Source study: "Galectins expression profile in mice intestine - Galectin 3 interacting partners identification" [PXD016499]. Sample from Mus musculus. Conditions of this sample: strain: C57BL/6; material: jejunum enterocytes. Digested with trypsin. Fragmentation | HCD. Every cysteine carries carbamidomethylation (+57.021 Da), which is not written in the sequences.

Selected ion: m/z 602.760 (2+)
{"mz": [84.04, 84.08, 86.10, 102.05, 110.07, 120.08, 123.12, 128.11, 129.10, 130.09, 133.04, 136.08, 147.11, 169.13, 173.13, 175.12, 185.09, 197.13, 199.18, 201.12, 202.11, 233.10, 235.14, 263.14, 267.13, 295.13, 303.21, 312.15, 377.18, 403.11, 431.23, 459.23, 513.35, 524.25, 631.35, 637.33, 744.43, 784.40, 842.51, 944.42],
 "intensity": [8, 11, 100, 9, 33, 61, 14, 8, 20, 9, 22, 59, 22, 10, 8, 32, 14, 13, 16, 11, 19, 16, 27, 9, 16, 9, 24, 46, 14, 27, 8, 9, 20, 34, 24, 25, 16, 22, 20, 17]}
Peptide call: EMCFLFSDR
Posterior probability: 0.99
Runners-up: none
PTMs: only the fixed ones | Elemental formula: C52H77N13O16S2 | Calculated monoisotopic mass: 1203.5053 Da | Share of listed intensity explained: 44% | Bond coverage: 6 of 8 | Protein match: Adenylosuccinate lyase (Adsl, P54822) | Protein positions: 25-33 | Observed mass: 1203.505 Da | Order not fixed by the main ion series: E1-M2, S7-D8
Marked peaks:
- 84.04: imm(E-H2O)
- 86.10: imm(L/I)
- 102.05: a1
- 120.08: imm(F)
- 133.04: imm(C(cam))
- 175.12: y1
- 233.10: a2
- 377.18: y3
- 403.11: b3-H2O
- 524.25: y4
- 637.33: y5
- 784.40: y6
- 944.42: y7